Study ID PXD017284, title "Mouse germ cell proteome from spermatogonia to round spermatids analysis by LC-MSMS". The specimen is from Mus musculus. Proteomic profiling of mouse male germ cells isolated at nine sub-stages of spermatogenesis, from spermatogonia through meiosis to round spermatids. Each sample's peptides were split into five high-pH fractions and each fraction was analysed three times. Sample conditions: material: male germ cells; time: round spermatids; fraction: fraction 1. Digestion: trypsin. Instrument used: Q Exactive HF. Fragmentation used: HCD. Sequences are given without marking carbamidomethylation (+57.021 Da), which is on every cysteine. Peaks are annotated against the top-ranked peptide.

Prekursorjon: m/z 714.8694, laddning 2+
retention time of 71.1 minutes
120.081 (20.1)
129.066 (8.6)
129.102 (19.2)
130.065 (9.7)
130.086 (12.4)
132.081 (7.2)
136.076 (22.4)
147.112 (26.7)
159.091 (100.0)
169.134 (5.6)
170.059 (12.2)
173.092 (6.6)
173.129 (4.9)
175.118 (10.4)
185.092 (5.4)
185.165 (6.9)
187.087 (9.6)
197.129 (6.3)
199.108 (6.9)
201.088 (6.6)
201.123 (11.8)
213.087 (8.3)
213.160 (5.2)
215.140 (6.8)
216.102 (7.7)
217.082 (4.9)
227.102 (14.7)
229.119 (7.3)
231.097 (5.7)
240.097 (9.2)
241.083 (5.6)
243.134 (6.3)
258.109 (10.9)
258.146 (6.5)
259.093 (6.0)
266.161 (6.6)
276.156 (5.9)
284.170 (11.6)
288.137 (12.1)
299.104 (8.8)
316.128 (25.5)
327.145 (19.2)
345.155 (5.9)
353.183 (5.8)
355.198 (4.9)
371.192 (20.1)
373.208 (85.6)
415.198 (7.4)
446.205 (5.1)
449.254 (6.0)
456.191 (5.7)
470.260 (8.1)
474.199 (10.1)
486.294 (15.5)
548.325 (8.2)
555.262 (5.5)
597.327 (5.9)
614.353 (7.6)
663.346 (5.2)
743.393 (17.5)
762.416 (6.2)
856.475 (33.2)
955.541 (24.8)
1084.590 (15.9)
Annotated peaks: 147.112 y1 +K; 276.156 y2 +E; 373.208 y3 +P; 486.294 y4 +L; 614.353 y5 +Q; 743.393 y6 +E; 856.475 y7 +L; 955.541 y8 +V; 1084.590 y9 +E; 345.155 b3 +GTW; 474.199 b4 +E; 129.102 y1-H2O; 130.086 y1-NH3; 258.146 y2-H2O; 355.198 y3-H2O; 597.327 y5-NH3; 327.145 b3-H2O; 456.191 b4-H2O; 555.262 b5-H2O; 446.205 a4; 185.165 int VL-CO; 199.108 int PE-CO; 201.123 int EV-CO; 213.160 int VL; 215.140 int LE-CO; 227.102 int PE; 229.119 int EV; 240.097 int EQ-H2O; 243.134 int LE; 258.109 int EQ; 288.137 int TW; 316.128 int WE; 353.183 int LEQ-H2O; 371.192 int LEQ; 415.198 int WEV; 470.260 int VLEQ; 159.091 immonium W
What it could be:
  GTWEVLEQLPEK (very strong, 99%)
Formula: C65H101N15O21
Calculated mass: 1427.7296 Da
Bond coverage: 9 of 11
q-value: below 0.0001
Source protein: Gametogenetin-binding protein 1 (Ggnbp1, Q6K1E7)
Precursor neutral mass: 1427.724 Da
Stretches of unproven order: G1-W3